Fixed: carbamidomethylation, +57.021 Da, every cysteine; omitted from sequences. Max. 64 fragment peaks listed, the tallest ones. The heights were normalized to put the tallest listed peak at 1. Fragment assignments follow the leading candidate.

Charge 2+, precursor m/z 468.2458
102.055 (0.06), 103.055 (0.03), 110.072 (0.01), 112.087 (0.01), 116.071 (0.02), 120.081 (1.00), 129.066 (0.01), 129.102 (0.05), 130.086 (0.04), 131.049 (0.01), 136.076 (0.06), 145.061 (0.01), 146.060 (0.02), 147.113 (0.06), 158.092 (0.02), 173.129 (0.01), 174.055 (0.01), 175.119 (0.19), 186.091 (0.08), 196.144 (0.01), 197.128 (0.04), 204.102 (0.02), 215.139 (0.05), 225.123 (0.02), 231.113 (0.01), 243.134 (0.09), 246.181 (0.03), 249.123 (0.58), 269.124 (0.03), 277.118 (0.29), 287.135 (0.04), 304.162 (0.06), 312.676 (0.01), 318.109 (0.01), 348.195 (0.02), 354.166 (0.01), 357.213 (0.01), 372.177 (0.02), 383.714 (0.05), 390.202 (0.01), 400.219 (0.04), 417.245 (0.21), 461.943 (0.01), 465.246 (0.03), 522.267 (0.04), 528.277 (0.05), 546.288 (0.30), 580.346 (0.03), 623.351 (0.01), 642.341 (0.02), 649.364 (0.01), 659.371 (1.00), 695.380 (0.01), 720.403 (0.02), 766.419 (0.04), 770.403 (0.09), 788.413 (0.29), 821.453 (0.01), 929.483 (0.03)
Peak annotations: [(175.119, "y1 +R"), (304.162, "y2 +E"), (417.245, "y3 +I"), (546.288, "y4 +E"), (659.371, "y5 +L"), (788.413, "y6 +E"), (277.118, "b2 +FE"), (390.202, "b3 +L"), (158.092, "y1-NH3"), (287.135, "y2-NH3"), (400.219, "y3-NH3"), (528.277, "y4-H2O"), (642.341, "y5-NH3"), (770.403, "y6-H2O"), (249.123, "a2"), (215.139, "internal EL-CO"), (225.123, "internal EL-H2O"), (243.134, "internal EL"), (354.166, "internal ELE-H2O"), (372.177, "internal ELE"), (102.055, "imm E"), (112.087, "imm R-NH3"), (120.081, "imm F")]
First choice: FELEIER [tentative] / FEIEIER [tentative]
Leucine and isoleucine cannot be told apart here.
Neutral mass: 934.477 Da

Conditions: Source organism: Homo sapiens. The sample: material: right atrium biopsy; clinical group: mitral valve regurgitation; fraction: 7. Enzyme used for proteolysis: trypsin. The mass spectrometer used was Q Exactive, with HCD as the fragmentation method.